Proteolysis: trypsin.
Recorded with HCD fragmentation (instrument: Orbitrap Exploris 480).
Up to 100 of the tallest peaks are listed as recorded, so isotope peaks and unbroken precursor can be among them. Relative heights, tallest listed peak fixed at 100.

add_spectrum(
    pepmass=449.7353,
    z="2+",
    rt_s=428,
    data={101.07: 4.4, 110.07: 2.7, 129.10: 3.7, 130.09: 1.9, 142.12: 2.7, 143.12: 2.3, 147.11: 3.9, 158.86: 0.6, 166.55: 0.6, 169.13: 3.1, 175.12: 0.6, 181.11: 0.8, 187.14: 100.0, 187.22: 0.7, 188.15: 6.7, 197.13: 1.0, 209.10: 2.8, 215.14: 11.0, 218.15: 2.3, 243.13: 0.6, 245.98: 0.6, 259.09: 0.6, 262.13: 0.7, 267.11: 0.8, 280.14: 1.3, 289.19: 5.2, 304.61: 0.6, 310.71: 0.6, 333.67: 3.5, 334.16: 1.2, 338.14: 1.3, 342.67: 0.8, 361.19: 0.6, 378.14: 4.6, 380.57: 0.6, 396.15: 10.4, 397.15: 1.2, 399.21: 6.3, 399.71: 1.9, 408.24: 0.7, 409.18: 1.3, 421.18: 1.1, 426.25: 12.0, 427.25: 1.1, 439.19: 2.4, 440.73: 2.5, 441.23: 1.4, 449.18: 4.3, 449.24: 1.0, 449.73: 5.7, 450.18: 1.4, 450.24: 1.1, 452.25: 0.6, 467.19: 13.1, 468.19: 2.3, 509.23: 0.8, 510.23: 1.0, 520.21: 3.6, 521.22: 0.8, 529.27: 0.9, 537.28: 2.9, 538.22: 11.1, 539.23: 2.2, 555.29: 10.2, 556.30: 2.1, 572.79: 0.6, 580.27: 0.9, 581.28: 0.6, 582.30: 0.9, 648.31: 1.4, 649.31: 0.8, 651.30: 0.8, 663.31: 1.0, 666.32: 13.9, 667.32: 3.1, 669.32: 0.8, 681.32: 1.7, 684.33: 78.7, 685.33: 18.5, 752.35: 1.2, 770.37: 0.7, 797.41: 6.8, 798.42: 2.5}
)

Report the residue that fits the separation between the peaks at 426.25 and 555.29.
A difference of 129.04 is observed; it matches glutamate (E), residue mass 129.04.

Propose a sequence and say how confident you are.
TIEEHAAK - 99%

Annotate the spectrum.
a2 at 187.14, y6 at 684.33, y6 iso1 at 685.33, y6-H2O at 666.32, int. EEHA at 467.19, y4 at 426.25, b2 at 215.14, int. EEH at 396.15, y5 at 555.29, y7 at 797.41, a2 iso1 at 188.15, y7²⁺ at 399.21, p²⁺ at 449.73, y3 at 289.19, int. EEH-H2O at 378.14, y1 at 147.11, y1-H2O at 129.10, y6-H2O²⁺ at 333.67, y6-H2O iso1 at 667.32, y5-H2O at 537.28, int. HA at 209.10, H immonium at 110.07, y7 iso1 at 798.42, p-H2O²⁺ at 440.73, y2 at 218.15, int. EEHA iso1 at 468.19, y5 iso1 at 556.30, y1-NH3 at 130.09, y7²⁺ iso1 at 399.71, b6 at 681.32, p-H2O²⁺ iso1 at 441.23, int. HAA at 280.14, int. EHA at 338.14, int. EHAA at 409.18, int. EEH iso1 at 397.15, y6-H2O²⁺ iso1 at 334.16, b7 at 752.35, y4 iso1 at 427.25, p²⁺ iso1 at 450.24, b6-H2O at 663.31, b2-H2O at 197.13, y6²⁺ at 342.67, int. HA-CO at 181.11, int. EH at 267.11, y4-H2O at 408.24, int. EE at 259.09, int. IE at 243.13